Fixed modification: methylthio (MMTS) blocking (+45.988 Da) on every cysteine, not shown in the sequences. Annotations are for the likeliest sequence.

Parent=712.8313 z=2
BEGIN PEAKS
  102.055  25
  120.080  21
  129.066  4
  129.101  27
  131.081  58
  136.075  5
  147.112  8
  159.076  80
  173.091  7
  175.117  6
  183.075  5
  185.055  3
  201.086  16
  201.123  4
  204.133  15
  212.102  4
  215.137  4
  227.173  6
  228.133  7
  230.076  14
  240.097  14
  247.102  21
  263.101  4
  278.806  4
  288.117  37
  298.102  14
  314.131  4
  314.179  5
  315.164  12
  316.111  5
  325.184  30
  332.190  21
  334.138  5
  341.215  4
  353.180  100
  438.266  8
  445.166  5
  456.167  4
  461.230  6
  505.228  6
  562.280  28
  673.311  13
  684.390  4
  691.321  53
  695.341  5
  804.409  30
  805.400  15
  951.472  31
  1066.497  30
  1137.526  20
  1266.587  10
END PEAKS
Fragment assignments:
- y1, 147.112
- y2, 204.133
- y3, 332.190
- y4, 461.230
- y5, 562.280
- y6, 691.321
- y7, 804.409
- y8, 951.472
- y9, 1066.497
- y10, 1137.526
- y11, 1266.587
- b2, 159.076
- b3, 288.117
- y1-H2O, 129.101
- y3-H2O, 314.179
- y3-NH3, 315.164
- y6-H2O, 673.311
- b5-H2O, 456.167
- a2, 131.081
- internal AE-CO, 173.091
- internal AE-H2O, 183.075
- internal AE, 201.086
- internal DF, 263.101
- internal EAD-H2O, 298.102
- internal EAD, 316.111
- internal ADF, 334.138
- internal DFIE, 505.228
- imm. E, 102.055
- imm. F, 120.080
Matches:
  SAEADFIETEQGK [0.99]
PTMs: none; Bonds covered: 11 of 12; Species: Saccharomyces cerevisiae; Order not fixed by the main ion series: S1-A2

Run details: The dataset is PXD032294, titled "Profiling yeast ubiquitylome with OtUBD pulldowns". The sample was obtained from Saccharomyces cerevisiae. The study tests an affinity resin built from a high-affinity ubiquitin-binding domain (OtUBD) for enriching ubiquitylated proteins from budding yeast lysates. One experiment compares OtUBD resin with a control resin under native and denaturing lysis. A second compares OtUBD-enriched ubiquitylomes of wild-type yeast with E3 ligase deletion strains (bre1Δ, pib1Δ) by label-free quantitation. Sample details: material: whole cell lysate, affinity pulldown eluate; medium: YPD; time: mid-exponential phase. Digestion enzyme: trypsin. Acquisition instrument: Q Exactive.